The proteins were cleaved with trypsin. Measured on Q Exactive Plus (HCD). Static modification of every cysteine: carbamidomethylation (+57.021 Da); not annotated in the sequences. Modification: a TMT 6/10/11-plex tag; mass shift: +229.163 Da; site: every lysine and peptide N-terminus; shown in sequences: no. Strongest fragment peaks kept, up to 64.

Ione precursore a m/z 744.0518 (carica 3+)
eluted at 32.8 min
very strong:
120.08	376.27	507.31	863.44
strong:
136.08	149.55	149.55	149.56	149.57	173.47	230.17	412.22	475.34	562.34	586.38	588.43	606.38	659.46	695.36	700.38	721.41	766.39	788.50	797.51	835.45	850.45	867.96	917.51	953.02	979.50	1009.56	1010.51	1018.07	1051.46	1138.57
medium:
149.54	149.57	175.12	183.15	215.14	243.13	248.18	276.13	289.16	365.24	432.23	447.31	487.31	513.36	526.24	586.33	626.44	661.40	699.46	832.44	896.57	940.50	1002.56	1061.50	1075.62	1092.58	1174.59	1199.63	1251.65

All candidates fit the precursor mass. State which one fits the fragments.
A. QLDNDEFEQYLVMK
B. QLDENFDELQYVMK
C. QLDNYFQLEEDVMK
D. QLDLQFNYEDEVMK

Candidate C: QLDNYFQLEEDVMK.

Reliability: almost certain, 99%
Fragment annotation:
- 120.08: F immonium
- 136.08: Y immonium
- 230.17: whole tag
- 376.27: y1+
- 507.31: y2+
- 586.33: b3+
- 606.38: y3+
- 700.38: b4+
- 721.41: y4+
- 832.44: y5-H2O+
- 835.45: a5+
- 850.45: y5+
- 863.44: b5+
- 979.50: y6+
- 1010.51: b6+
- 1092.58: y7+
- 1138.57: b7+
- 1251.65: b8+